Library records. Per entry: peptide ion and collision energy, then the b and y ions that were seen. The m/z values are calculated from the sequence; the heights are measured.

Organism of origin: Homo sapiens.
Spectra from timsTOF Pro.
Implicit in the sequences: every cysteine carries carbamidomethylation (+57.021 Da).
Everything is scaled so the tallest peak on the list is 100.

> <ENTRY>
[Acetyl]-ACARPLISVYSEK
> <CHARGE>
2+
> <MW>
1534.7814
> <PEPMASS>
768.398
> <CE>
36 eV
Mass & Height & assignment \\
276.155 & 47 & y2 \\
345.123 & 12 & b3 \\
363.187 & 77 & y3 \\
501.224 & 28 & b4 \\
526.251 & 100 & y4 \\
598.277 & 69 & b5 \\
625.319 & 55 & y5 \\
711.361 & 23 & b6 \\
712.351 & 50 & y6 \\
824.445 & 38 & b7 \\
825.435 & 32 & y7 \\
911.477 & 25 & b8 \\
1010.545 & 39 & b9 \\
1035.572 & 31 & y9 \\
1173.609 & 84 & b10 \\
1191.673 & 10 & y10 \\
1260.641 & 30 & b11 \\
1262.710 & 12 & y11 \\
1389.683 & 74 & b12 \\

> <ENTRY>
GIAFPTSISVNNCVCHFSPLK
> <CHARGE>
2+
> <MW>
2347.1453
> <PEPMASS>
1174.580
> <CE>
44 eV
Mass & Height & assignment \\
444.282 & 57 & y4 \\
787.435 & 100 & b8 \\
888.440 & 82 & y7 \\
973.535 & 20 & b10 \\
1261.582 & 57 & y10 \\

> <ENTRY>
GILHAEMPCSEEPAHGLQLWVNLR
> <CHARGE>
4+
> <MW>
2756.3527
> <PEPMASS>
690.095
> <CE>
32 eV
Mass & Height & assignment \\
344.200 & 100 & y5++ \\
400.742 & 45 & y6++ \\
402.246 & 56 & y3 \\
421.256 & 22 & b4 \\
492.293 & 58 & b5 \\
501.314 & 85 & y4 \\
505.233 & 19 & b9++ \\
618.354 & 69 & y10++ \\
621.336 & 74 & b6 \\
653.873 & 21 & y11++ \\
687.394 & 53 & y5 \\
702.399 & 100 & y12++ \\
752.376 & 71 & b7 \\
766.920 & 50 & y13++ \\
800.478 & 57 & y6 \\
831.442 & 42 & y14++ \\
849.429 & 52 & b8 \\
858.877 & 19 & b16++ \\
874.958 & 75 & y15++ \\
928.536 & 26 & y7 \\
954.973 & 10 & y16++ \\
979.448 & 43 & b18++ \\
1003.499 & 81 & y17++ \\
1009.459 & 18 & b9 \\
1035.990 & 21 & b19++ \\
1041.620 & 11 & y8 \\
1098.642 & 10 & y9 \\
1133.541 & 10 & y19++ \\
1225.534 & 10 & b11 \\
1235.701 & 11 & y10 \\
1306.738 & 49 & y11 \\
1354.577 & 52 & b12 \\
1403.791 & 19 & y12 \\

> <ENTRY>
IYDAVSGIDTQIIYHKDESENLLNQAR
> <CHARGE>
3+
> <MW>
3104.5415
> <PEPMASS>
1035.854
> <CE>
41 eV
Mass & Height & assignment \\
392.182 & 31 & b3 \\
562.287 & 67 & b5 \\
819.425 & 66 & b8 \\
1035.499 & 18 & b10 \\
1036.032 & 49 & y17++ \\
1163.558 & 67 & b11 \\
1272.638 & 98 & y22++ \\
1322.172 & 100 & y23++ \\
1357.691 & 46 & y24++ \\
1415.204 & 80 & y25++ \\

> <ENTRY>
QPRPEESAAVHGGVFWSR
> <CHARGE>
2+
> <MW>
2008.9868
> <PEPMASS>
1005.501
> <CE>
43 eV
Mass & Height & assignment \\
808.410 & 65 & y7 \\
824.390 & 67 & b7 \\
895.427 & 94 & b8 \\
945.469 & 33 & y8 \\
1044.537 & 75 & y9 \\
1065.532 & 100 & b10 \\

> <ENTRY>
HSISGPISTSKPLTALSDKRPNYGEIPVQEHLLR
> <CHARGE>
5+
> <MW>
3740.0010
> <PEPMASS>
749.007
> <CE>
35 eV
Mass & Height & assignment \\
288.203 & 29 & y2 \\
338.182 & 21 & b3 \\
401.287 & 39 & y3 \\
484.246 & 39 & b10++ \\
496.288 & 69 & y8++ \\
538.346 & 30 & y4 \\
548.293 & 38 & b11++ \\
653.362 & 48 & b13++ \\
667.389 & 40 & y5 \\
692.373 & 23 & b7 \\
779.405 & 9 & b8 \\
795.447 & 48 & y6 \\
832.941 & 100 & y14++ \\
880.452 & 64 & b9 \\
894.516 & 19 & y7 \\
910.992 & 38 & y15++ \\
991.568 & 39 & y8 \\
1095.579 & 24 & b11 \\
1132.611 & 42 & y19++ \\
1218.653 & 40 & y21++ \\

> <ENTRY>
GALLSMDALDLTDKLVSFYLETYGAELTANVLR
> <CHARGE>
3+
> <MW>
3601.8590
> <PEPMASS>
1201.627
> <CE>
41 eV
Mass & Height & assignment \\
288.203 & 14 & y2 \\
387.271 & 75 & y3 \\
501.314 & 46 & y4 \\
572.352 & 71 & y5 \\
673.399 & 100 & y6 \\
786.483 & 65 & y7 \\
915.526 & 31 & y8 \\
1027.529 & 54 & b19++ \\
1043.584 & 33 & y10 \\
1084.071 & 51 & b20++ \\
1148.593 & 28 & b21++ \\
1199.117 & 46 & b22++ \\
1206.648 & 29 & y11 \\
1307.695 & 14 & y12 \\
1308.700 & 31 & y23++ \\
1409.199 & 81 & b26++ \\
1458.274 & 50 & y26++ \\

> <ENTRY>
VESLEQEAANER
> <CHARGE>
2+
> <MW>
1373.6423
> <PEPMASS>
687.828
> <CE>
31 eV
Mass & Height & assignment \\
316.150 & 55 & b3 \\
418.204 & 28 & y3 \\
429.234 & 28 & b4 \\
489.242 & 45 & y4 \\
558.277 & 73 & b5 \\
560.279 & 54 & y5 \\
686.336 & 26 & b6 \\
689.321 & 99 & y6 \\
815.378 & 100 & b7 \\
817.380 & 59 & y7 \\
946.422 & 69 & y8 \\
1059.506 & 62 & y9 \\
1146.539 & 51 & y10 \\

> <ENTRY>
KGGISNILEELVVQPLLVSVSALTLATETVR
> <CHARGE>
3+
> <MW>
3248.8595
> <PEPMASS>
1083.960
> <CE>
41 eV
Mass & Height & assignment \\
375.235 & 65 & y3 \\
504.278 & 42 & y4 \\
577.824 & 55 & b11++ \\
605.325 & 75 & y5 \\
627.359 & 55 & b12++ \\
670.388 & 15 & b7 \\
674.378 & 16 & y13++ \\
676.362 & 66 & y6 \\
676.893 & 26 & b13++ \\
740.922 & 34 & b14++ \\
783.472 & 37 & b8 \\
789.446 & 30 & y7 \\
789.448 & 34 & b15++ \\
845.991 & 37 & b16++ \\
885.522 & 6 & y17++ \\
890.494 & 37 & y8 \\
902.533 & 43 & b17++ \\
912.515 & 7 & b9 \\
952.067 & 100 & b18++ \\
995.583 & 52 & b19++ \\
1003.578 & 63 & y9 \\
1041.557 & 12 & b10 \\
1045.117 & 25 & b20++ \\
1074.615 & 26 & y10 \\
1088.633 & 34 & b21++ \\
1124.152 & 50 & b22++ \\
1154.642 & 14 & b11 \\
1161.647 & 14 & y11 \\
1180.694 & 32 & b23++ \\
1231.217 & 26 & b24++ \\
1253.710 & 22 & b12 \\
1260.716 & 26 & y12 \\
1323.278 & 25 & b26++ \\
1347.748 & 61 & y13 \\
1352.778 & 32 & b13 \\
1373.802 & 16 & b27++ \\
1446.816 & 6 & y14 \\
1447.826 & 7 & y27++ \\
1480.837 & 6 & b14 \\
1559.900 & 18 & y15 \\
1690.974 & 30 & b16 \\

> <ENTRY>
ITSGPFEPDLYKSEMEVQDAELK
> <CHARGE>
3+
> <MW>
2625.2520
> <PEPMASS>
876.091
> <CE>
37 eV
Mass & Height & assignment \\
260.197 & 44 & y2 \\
359.193 & 28 & b4 \\
460.277 & 40 & y4 \\
575.304 & 32 & y5 \\
596.282 & 34 & y10++ \\
603.314 & 7 & b6 \\
703.362 & 62 & y6 \\
732.356 & 20 & b7 \\
802.430 & 8 & y7 \\
829.409 & 39 & b8 \\
841.919 & 43 & y14++ \\
931.473 & 33 & y8 \\
944.436 & 36 & b9 \\
947.959 & 44 & y16++ \\
1012.480 & 44 & y17++ \\
1026.485 & 15 & b18++ \\
1062.514 & 29 & y9 \\
1086.014 & 20 & y18++ \\
1134.541 & 49 & y19++ \\
1163.051 & 39 & y20++ \\
1191.556 & 38 & y10 \\
1206.567 & 100 & y21++ \\
1220.583 & 20 & b11 \\
1240.581 & 41 & b22++ \\
1257.091 & 26 & y22++ \\
1278.588 & 18 & y11 \\
1682.831 & 11 & y14 \\